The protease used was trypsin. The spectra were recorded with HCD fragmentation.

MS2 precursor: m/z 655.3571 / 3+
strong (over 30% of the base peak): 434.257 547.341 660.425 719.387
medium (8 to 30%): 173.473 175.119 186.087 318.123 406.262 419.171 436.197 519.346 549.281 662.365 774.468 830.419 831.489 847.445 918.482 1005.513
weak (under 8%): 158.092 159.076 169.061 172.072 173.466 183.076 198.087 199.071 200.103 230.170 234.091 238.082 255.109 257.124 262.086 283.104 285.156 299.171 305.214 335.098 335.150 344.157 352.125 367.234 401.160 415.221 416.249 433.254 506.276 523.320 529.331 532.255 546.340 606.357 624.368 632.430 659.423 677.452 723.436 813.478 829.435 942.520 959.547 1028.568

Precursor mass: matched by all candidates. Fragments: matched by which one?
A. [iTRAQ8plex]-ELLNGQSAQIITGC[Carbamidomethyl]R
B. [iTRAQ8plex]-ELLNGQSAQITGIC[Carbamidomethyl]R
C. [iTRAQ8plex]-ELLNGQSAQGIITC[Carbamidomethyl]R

Pick C, [iTRAQ8plex]-ELLNGQSAQGIITC[Carbamidomethyl]R. The b and y ion matches total 12 for A, 12 for B and 15 for C.

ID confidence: almost certain
Assignments:
ion	m/z
b2	547.341
b1	434.257
y6	719.387
b3	660.425
y4	549.281
y3	436.197
y9	1005.513
y7	847.445
b4	774.468
y1	175.119
y3-NH3	419.171
y8	918.482
a2	519.346
y7-NH3	830.419
b5	831.489
y2-NH3	318.123
a1	406.262
int(GQ)	186.087
y5	662.365
int(NG)	172.072
y2	335.150
int(TC[Carbamidomethyl])	262.086
int(QGI)	299.171
a3	632.430
b2-H2O	529.331
int(AQG)	257.124
int(AQ)	200.103
y7-H2O	829.435
b6	959.547
y1-NH3	158.092
cleaved tag	305.214
y4-NH3	532.255
int(GQSA)	344.157
int(LNG)	285.156
b5-H2O	813.478
y7-H2O^2	415.221
b6-NH3	942.520
b7-H2O	1028.568
int(SA)	159.076
int(TC[Carbamidomethyl]-CO)	234.091